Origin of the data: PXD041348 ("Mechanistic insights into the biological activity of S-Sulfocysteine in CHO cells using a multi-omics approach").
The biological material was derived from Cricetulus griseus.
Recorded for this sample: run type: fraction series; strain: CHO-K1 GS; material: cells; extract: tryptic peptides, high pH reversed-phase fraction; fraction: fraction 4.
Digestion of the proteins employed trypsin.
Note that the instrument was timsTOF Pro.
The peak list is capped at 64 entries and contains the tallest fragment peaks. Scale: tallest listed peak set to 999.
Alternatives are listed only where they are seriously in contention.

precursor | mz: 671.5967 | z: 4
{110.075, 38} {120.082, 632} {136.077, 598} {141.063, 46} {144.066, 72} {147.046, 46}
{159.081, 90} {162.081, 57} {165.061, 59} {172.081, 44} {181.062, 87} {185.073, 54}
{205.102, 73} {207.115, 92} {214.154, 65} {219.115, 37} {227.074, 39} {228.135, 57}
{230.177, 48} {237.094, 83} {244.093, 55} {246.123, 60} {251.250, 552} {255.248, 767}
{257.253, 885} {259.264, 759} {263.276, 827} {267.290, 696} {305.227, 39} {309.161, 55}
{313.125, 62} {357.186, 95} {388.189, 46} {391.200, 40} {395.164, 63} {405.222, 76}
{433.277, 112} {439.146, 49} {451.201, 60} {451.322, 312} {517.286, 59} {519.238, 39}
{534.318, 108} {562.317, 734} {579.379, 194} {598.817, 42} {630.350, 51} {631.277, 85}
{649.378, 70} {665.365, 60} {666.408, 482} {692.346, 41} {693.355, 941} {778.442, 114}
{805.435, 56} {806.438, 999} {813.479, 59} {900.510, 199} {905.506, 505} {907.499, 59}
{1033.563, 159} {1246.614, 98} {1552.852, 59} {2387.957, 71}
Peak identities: 120.082 imm F, 136.077 imm Y, 228.135 int VQ, 244.093 int QD, 391.200 int VQY, 433.277 b1, 451.322 y1, 534.318 a2, 562.317 b2, 579.379 y2, 649.378 y3-NH3, 665.365 a3, 666.408 y3, 693.355 b3, 778.442 a4, 806.438 b4, 813.479 y4, 900.510 y5, 905.506 b5, 1033.563 b6, 1246.614 y8
Candidate peptides:
1) [TMTpro]-QEMLVQYLQDAC[Carbamidomethyl]SFSQK[TMTpro] (0.99)
Elemental formula: C105[13C]14H189N25[15N]4O36S2; Theoretical neutral mass: 2682.3643 Da; Backbone bonds with an ion: 12 of 16; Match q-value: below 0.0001; Observed mass: 2682.358 Da; Residues whose order the peaks leave open: Y7-Q9, D10-C12